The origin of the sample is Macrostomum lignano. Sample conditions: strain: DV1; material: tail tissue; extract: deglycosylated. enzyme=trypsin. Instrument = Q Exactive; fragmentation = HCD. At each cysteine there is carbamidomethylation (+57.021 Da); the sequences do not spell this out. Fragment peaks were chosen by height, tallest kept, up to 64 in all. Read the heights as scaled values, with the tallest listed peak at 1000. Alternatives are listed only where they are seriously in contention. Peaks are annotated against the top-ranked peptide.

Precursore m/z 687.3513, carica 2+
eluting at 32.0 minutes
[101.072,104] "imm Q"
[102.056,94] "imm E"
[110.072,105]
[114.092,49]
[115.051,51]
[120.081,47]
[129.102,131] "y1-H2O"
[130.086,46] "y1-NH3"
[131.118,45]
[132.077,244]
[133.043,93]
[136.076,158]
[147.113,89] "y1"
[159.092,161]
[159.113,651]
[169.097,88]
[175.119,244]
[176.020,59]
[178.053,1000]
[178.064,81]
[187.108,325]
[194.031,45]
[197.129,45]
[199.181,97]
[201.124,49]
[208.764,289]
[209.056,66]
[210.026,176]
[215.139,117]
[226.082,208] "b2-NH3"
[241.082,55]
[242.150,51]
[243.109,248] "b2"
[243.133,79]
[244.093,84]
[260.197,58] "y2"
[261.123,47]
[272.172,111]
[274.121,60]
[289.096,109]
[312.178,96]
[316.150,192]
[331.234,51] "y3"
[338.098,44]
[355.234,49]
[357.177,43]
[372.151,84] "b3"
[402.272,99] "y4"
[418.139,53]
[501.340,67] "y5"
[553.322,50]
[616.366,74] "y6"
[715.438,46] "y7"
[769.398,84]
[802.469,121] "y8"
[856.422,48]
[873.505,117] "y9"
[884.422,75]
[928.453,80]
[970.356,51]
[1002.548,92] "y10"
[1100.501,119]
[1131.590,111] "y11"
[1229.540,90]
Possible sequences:
  NQEEASVDVAAIK, 0.99
PTMs: none
Chemical formula: C57H96N16O23
Monoisotopic mass: 1372.6834 Da
Precursor mass error: +3.4 ppm
Share of listed intensity explained: 24%
Bonds covered: 11 of 12
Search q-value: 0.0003
Order taken from the database: N1-Q2